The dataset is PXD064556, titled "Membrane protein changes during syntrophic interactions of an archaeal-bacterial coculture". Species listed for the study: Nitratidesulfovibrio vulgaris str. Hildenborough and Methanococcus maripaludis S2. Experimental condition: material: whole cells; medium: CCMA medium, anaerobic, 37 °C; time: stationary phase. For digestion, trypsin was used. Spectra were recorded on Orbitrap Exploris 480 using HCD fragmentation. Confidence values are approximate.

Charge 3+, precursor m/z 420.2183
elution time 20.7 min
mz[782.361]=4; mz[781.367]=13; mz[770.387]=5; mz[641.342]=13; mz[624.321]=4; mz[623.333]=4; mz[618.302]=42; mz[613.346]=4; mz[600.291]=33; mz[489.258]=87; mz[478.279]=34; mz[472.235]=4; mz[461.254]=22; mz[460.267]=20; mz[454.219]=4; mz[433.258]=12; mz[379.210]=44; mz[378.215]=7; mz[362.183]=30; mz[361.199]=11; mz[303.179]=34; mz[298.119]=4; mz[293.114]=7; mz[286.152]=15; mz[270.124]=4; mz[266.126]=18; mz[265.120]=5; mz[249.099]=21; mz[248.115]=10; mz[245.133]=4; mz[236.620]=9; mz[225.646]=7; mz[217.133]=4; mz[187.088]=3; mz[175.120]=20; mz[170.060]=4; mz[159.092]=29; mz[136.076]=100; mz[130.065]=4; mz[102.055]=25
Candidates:
  QHLVYEWQR: high
Monoisotopic mass: 1257.6255 Da
Error: +6.0 ppm
Intensity explained: 92%
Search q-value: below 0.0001
Protein's organism: Nitratidesulfovibrio vulgaris
Precursor neutral mass: 1257.633 Da
What each peak is: immonium E at 102.055 | immonium Y at 136.076 | immonium W at 159.092 | y1 at 175.120 | y3-NH3²⁺ at 236.620 | y3²⁺ at 245.133 | b2-H2O at 248.115 | b2-NH3 at 249.099 | internal-YE-CO at 265.120 | b2 at 266.126 | y2-NH3 at 286.152 | internal-YE at 293.114 | y2 at 303.179 | b3-H2O at 361.199 | b3-NH3 at 362.183 | b3 at 379.210 | b4-H2O at 460.267 | b4-NH3 at 461.254 | y3-NH3 at 472.235 | b4 at 478.279 | y3 at 489.258 | y4-H2O at 600.291 | a5 at 613.346 | y4 at 618.302 | b5-H2O at 623.333 | b5-NH3 at 624.321 | b5 at 641.342 | b6 at 770.387 | y5 at 781.367